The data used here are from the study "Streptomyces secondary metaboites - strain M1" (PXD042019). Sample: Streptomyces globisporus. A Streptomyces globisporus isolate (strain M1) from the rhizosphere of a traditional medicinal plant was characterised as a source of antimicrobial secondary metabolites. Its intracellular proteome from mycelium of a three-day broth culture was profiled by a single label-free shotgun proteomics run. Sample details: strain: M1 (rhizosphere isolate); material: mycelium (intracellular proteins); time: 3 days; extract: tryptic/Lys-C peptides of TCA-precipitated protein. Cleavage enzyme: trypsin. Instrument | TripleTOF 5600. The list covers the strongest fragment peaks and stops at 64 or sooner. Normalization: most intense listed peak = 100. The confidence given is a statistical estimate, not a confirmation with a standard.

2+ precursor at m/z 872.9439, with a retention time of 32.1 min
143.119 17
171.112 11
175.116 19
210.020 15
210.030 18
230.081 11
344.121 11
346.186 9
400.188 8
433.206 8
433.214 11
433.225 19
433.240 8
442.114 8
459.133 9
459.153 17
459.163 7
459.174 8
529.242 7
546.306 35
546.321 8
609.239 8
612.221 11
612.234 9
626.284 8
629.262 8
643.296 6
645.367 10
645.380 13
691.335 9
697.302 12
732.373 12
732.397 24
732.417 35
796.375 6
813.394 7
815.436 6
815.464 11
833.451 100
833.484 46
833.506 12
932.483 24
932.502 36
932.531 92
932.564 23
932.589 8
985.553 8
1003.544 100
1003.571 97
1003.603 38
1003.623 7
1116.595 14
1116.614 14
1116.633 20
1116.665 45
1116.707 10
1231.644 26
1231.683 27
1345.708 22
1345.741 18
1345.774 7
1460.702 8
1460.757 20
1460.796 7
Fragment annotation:
143.119 a2
171.112 b2
175.116 y1
344.121 int. NDN
346.186 y3
400.188 b4
433.214 y4
546.306 y5
612.221 b6-17
629.262 b6
645.367 y6
732.397 y7
815.436 y8-18
833.451 y8
932.502 y9
985.553 y10-18
1003.544 y10
1116.633 y11
1231.683 y12
1345.708 y13
1460.757 y14
Putative peptide: AVNDNDLAVTSVLSGNR
Est. probability: 0.99
PTMs: none
Formula: C71H121N23O28
Share of listed intensity explained: 40%
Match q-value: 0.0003
Residues whose order the peaks leave open: A1-V2, G15-N16